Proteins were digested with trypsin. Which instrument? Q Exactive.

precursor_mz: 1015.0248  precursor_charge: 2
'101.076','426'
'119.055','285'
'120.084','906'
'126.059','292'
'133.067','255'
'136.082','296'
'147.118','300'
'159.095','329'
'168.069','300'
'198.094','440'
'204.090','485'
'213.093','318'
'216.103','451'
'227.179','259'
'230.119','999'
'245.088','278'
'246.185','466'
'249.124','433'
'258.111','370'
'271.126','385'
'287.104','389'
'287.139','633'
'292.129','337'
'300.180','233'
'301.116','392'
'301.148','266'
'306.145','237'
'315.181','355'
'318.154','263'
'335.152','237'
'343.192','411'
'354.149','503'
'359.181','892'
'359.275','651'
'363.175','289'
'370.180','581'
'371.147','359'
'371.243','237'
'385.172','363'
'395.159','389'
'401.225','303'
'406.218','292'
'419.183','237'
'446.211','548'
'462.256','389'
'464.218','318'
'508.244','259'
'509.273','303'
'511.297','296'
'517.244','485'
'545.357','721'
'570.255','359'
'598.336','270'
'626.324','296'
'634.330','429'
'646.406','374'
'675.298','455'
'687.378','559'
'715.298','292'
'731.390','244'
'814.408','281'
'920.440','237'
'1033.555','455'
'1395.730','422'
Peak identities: 101.08 -> immonium Q; 120.08 -> a1; 147.12 -> y1; 159.10 -> immonium W; 246.19 -> y2; 249.12 -> b2; 287.14 -> internal QSA; 292.13 -> internal FGS; 359.18 -> b3-H2O; 359.28 -> y3; 363.18 -> internal TNF; 401.23 -> internal TWL; 446.21 -> b4-H2O; 464.22 -> b4; 517.24 -> b5-H2O; 545.36 -> y4; 634.33 -> b6; 646.41 -> y5; 1033.56 -> y9; 1395.73 -> y12
Best hit: FTQSAVTNFGSGWTWLVK
Match confidence: 99%
Formula: C96H137N23O26
Monoisotopic mass: 2028.0105 Da
Mass error: +12.1 ppm
Bond coverage: 9 of 17
Stretches of unproven order: F1-T2, Q3-S4, A5-V6, T7-F9, G10-W13